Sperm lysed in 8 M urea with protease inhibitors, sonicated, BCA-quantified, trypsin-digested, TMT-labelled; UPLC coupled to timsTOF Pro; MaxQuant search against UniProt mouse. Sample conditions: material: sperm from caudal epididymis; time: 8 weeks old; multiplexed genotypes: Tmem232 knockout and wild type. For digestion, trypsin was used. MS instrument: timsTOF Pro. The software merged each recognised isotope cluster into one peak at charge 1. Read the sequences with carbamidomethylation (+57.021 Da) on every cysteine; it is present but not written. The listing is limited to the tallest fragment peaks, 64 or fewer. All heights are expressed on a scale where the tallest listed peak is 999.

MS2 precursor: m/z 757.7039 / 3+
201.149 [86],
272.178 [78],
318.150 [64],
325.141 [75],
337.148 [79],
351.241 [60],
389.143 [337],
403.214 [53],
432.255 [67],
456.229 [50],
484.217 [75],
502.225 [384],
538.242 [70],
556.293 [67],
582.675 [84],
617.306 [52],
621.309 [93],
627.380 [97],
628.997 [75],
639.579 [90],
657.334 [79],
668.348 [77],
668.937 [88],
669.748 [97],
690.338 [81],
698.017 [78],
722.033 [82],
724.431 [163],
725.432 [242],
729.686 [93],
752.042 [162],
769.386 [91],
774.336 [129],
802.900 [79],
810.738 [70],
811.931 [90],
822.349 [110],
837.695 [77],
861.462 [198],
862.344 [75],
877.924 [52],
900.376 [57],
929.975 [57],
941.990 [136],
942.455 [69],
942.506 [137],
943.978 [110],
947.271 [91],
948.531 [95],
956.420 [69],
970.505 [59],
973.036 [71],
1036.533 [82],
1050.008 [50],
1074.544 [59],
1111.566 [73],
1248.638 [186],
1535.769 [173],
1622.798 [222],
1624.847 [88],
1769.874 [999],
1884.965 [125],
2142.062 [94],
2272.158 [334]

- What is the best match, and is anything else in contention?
  SDWLFSTWHYSHPPLLER - secure, 99%

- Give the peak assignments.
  [(389.143, "b3"), (484.217, "b4-H2O"), (502.225, "b4"), (556.293, "y9++"), (627.380, "y5"), (724.431, "y6"), (774.336, "b12++"), (802.900, "y13-H2O++"), (941.990, "y15++"), (948.531, "y8"), (1248.638, "y10"), (1535.769, "y12"), (1622.798, "y13"), (1769.874, "y14")]

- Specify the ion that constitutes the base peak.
  The ion y14 gives the peak at m/z 1769.874; it corresponds to the last 14 residues (FSTWHYSHPPLLER), charge 1+.

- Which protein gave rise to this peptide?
  CAAX prenyl protease 1 homolog (Zmpste24, Q80W54), residues 448 to 465.

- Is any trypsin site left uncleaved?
  None present.